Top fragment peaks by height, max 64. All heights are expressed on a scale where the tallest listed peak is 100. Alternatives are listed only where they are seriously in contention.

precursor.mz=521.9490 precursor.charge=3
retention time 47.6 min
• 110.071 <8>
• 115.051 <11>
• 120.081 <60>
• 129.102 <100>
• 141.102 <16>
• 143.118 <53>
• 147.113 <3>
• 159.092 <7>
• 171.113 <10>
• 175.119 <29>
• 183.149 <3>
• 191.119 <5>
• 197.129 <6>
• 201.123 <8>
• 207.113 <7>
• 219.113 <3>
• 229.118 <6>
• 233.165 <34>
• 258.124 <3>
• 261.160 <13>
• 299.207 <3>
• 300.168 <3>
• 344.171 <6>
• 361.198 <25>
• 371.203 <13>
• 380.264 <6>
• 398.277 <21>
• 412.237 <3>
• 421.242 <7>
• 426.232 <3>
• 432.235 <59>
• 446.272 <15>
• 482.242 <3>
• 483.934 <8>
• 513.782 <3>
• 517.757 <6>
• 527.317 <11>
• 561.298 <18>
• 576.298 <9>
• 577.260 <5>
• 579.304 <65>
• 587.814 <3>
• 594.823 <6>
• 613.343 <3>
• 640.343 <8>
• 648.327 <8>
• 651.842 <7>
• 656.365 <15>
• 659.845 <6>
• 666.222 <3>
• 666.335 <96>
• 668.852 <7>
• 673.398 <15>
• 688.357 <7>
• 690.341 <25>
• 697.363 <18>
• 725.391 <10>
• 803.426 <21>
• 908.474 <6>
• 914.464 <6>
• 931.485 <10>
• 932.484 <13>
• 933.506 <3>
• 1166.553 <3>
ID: GLKVEEK[+114.0429]SFAWR
Chance of being right: 99%
Also possible: -
Modifications: a diglycine remnant of ubiquitin on K7
Calculated monoisotopic mass: 1562.8205 Da
Matched intensity: 56%
Cleavages seen: 10 of 11
Observed mass: 1562.825 Da
Assignments: 666.335: y5, 579.304: y4, 120.081: immonium F, 432.235: y3, 143.118: a2, 175.119: y1, 361.198: y2, 398.277: b4, 697.363: y10(2+), 141.102: b3-18(2+), 656.365: b6, 527.317: b5, 171.113: b2, 648.327: y5-18, 201.123: VE-28 internal, 159.092: immonium W, 688.357: y10-18(2+), 229.118: VE internal, 908.474: y6, 344.171: y2-17, 380.264: b4-18, 191.119: FA-28 internal, 1166.553: y8, 219.113: FA internal, 258.124: AW internal, 299.207: b3

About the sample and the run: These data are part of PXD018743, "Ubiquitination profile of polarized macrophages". The biological material was derived from Mus musculus. Recorded for this sample: material: macrophages; treatment: lipopolysaccharide; extract: K-ε-GG ubiquitin remnant peptide enrichment. Digest: trypsin. The fragmentation method was HCD, and the measurements were made on Q Exactive.